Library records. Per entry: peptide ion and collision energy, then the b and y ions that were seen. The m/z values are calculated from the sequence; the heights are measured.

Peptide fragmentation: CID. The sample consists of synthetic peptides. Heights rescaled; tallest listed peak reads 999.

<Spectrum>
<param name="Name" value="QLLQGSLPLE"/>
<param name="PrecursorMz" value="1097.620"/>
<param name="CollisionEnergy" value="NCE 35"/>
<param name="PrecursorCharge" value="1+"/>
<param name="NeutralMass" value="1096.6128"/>
<moz>355.234 358.197 471.281 483.293 540.314 615.335 627.346 740.430 743.393 837.483 856.477 950.567 969.562</moz>
<intensity>60 100 90 60 40 50 100 999 140 50 90 230 10</intensity>
<label>"b3" "y3" "y4" "b4" "b5" "y6" "b6" "b7" "y7" "b8" "y8" "b9" "y9"</label>
</Spectrum>

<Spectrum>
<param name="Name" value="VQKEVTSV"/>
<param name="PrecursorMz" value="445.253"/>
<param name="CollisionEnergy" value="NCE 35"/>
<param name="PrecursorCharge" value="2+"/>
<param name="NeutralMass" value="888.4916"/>
<moz>205.118 228.134 306.166 356.229 386.714 395.719 405.234 485.272 534.277 584.340 662.372 685.388 772.420 790.430</moz>
<intensity>190 320 120 30 220 140 20 40 50 220 999 240 110 140</intensity>
<label>"y2" "b2" "y3" "b3" "b7²⁺" "y7²⁺" "y4" "b4" "y5" "b5" "y6" "b6" "b7" "y7"</label>
</Spectrum>

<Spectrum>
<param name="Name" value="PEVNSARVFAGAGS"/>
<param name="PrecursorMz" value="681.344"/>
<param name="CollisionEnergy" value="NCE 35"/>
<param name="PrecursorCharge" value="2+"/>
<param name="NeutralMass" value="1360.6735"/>
<moz>227.103 234.108 291.130 326.171 362.167 377.696 418.225 427.230 440.214 500.764 509.235 527.246 536.283 564.793 568.296 598.283 600.312 608.304 628.823 632.818 754.384 764.405 835.442 853.453 922.474 1000.521 1036.517 1071.558 1128.580 1135.585 1199.617 1264.628</moz>
<intensity>160 10 70 160 120 40 20 70 80 90 170 140 220 559 30 40 999 60 549 40 200 160 180 430 190 629 370 539 110 400 80 30</intensity>
<label>"b2" "y3" "y4" "b3" "y5" "b7²⁺" "y9²⁺" "b8²⁺" "b4" "b9²⁺" "y6" "b5" "b10²⁺" "b11²⁺" "y12²⁺" "b6" "b12²⁺" "y7" "b13²⁺" "y13²⁺" "b7" "y8" "y9" "b8" "y10" "b9" "y11" "b10" "b11" "y12" "b12" "y13"</label>
</Spectrum>

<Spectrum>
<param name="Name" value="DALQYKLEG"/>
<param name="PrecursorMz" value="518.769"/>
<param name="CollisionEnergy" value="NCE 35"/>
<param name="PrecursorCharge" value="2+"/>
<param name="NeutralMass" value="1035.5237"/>
<moz>187.071 205.082 300.155 305.166 318.166 360.190 369.195 416.732 425.737 428.214 446.261 461.256 481.253 591.277 609.324 719.372 737.383 832.456 850.467 961.499</moz>
<intensity>170 50 250 10 50 30 30 80 470 160 140 80 999 160 480 120 380 260 80 20</intensity>
<label>"b2" "y2" "b3" "y5²⁺" "y3" "b6²⁺" "y6²⁺" "b7²⁺" "y7²⁺" "b4" "y4" "y8²⁺" "b8²⁺" "b5" "y5" "b6" "y6" "b7" "y7" "b8"</label>
</Spectrum>

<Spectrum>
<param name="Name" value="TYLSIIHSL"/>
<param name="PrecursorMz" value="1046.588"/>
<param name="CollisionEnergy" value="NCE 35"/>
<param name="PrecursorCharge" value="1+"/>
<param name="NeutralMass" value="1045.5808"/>
<moz>356.193 378.202 465.234 469.277 578.318 582.361 669.393 691.403 782.477 828.461 915.493</moz>
<intensity>280 20 40 170 70 40 90 110 150 739 999</intensity>
<label>"y3" "b3" "b4" "y4" "b5" "y5" "y6" "b6" "y7" "b7" "b8"</label>
</Spectrum>

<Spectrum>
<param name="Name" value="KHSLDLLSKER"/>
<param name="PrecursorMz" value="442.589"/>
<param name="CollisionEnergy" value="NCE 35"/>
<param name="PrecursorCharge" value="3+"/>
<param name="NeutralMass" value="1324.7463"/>
<moz>175.119 260.148 304.162 316.690 373.232 404.240 430.745 432.257 519.289 530.803 581.304 599.333 632.373 694.388</moz>
<intensity>10 20 10 20 240 10 100 20 90 110 60 999 20 10</intensity>
<label>"y1" "y4²⁺" "y2" "y5²⁺" "y6²⁺" "b7²⁺" "y7²⁺" "y3" "y4" "y9²⁺" "b5" "y10²⁺" "y5" "b6"</label>
</Spectrum>

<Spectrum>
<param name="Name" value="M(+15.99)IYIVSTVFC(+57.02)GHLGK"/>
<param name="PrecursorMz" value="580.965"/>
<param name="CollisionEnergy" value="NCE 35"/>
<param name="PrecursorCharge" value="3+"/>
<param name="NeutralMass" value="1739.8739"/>
<moz>261.127 409.703 424.190 459.237 509.761 511.299 537.274 553.277 602.811 636.343 659.353 671.329 740.884 769.381 797.427 818.398 917.466 1105.546</moz>
<intensity>50 40 40 20 20 30 20 60 170 20 200 50 999 10 70 100 20 10</intensity>
<label>"b2" "y7²⁺" "b3" "y8²⁺" "y9²⁺" "y5" "b4" "y10²⁺" "y11²⁺" "b5" "y12²⁺" "y6" "y13²⁺" "b13²⁺" "y14²⁺" "y7" "y8" "y10"</label>
</Spectrum>

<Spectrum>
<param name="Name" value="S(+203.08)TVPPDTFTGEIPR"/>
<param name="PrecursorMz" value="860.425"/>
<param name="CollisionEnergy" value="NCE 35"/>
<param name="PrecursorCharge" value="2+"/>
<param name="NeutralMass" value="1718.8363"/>
<moz>272.172 385.256 615.312 664.846 920.484 1132.563 1229.616</moz>
<intensity>10 10 999 50 10 30 170</intensity>
<label>"y2" "y3" "y11²⁺" "y12²⁺" "y8" "y10" "y11"</label>
</Spectrum>

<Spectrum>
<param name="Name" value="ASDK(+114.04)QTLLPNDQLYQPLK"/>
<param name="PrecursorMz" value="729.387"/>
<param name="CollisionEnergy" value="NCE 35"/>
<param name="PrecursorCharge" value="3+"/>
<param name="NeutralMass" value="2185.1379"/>
<moz>357.250 429.719 485.308 486.261 516.241 608.322 644.300 648.372 649.323 664.864 713.352 745.348 761.456 769.894 771.930 835.959 851.426 858.432 889.514 915.455 971.516 1004.541 1014.542 1215.637</moz>
<intensity>60 10 30 50 10 999 30 80 40 360 20 20 50 20 20 20 10 120 20 30 270 20 10 90</intensity>
<label>"y3" "b7²⁺" "y4" "b8²⁺" "b4" "y10²⁺" "b5" "y5" "b11²⁺" "y11²⁺" "b12²⁺" "b6" "y6" "b13²⁺" "y13²⁺" "y14²⁺" "b14²⁺" "b7" "y7" "b15²⁺" "b8" "y8" "y16²⁺" "y10"</label>
</Spectrum>

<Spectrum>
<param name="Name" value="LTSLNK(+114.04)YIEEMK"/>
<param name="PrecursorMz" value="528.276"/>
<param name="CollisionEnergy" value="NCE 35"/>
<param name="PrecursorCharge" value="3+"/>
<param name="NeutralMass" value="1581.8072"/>
<moz>215.139 278.153 302.171 325.165 386.222 406.697 407.196 415.255 467.753 536.238 584.787 588.817 641.329 649.323 653.338 684.845 718.858 735.369 771.436 812.386 934.499</moz>
<intensity>80 60 10 30 20 30 40 30 50 130 60 20 40 210 50 999 10 140 20 80 20</intensity>
<label>"b2" "y2" "b3" "y5²⁺" "b6²⁺" "y6²⁺" "y3" "b4" "b7²⁺" "y4" "y8²⁺" "b9²⁺" "y9²⁺" "y5" "b10²⁺" "y10²⁺" "b11²⁺" "y11²⁺" "b6" "y6" "b7"</label>
</Spectrum>